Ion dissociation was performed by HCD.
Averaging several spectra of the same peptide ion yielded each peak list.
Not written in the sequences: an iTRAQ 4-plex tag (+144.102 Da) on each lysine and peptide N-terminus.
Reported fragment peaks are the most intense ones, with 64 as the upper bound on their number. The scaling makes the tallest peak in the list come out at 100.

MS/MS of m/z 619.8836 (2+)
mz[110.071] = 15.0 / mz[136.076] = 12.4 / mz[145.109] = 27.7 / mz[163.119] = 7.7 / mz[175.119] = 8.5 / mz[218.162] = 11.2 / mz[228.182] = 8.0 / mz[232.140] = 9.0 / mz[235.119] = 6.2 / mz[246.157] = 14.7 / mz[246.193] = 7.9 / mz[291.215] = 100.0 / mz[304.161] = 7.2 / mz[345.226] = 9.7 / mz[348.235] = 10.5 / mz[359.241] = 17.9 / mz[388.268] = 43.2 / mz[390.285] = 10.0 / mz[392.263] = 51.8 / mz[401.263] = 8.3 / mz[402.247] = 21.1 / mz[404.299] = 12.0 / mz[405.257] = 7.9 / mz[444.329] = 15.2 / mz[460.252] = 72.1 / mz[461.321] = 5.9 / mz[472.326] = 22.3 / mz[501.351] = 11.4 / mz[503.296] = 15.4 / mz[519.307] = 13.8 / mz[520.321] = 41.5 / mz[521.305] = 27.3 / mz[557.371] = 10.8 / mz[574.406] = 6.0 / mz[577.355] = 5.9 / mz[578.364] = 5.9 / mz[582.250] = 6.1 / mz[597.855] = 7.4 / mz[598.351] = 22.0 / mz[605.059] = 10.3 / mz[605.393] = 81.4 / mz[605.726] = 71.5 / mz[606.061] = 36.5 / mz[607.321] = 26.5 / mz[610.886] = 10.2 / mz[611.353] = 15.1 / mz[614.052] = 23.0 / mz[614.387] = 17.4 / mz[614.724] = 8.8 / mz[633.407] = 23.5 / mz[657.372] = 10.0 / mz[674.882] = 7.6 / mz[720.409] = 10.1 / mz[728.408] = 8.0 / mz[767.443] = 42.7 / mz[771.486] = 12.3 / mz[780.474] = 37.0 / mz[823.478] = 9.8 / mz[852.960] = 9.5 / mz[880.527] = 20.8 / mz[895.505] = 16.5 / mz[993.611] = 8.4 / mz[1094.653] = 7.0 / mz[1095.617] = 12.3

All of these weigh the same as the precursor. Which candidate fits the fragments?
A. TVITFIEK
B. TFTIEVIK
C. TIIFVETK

Pick C, TIIFVETK.

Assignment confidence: 99%
Peak identities: 145.109 (whole tag) | 218.162 (a1) | 246.157 (b1) | 291.215 (y1) | 359.241 (b2) | 392.263 (y2) | 444.329 (a3) | 472.326 (b3) | 503.296 (y3-18) | 521.305 (y3) | 767.443 (y5) | 880.527 (y6) | 993.611 (y7)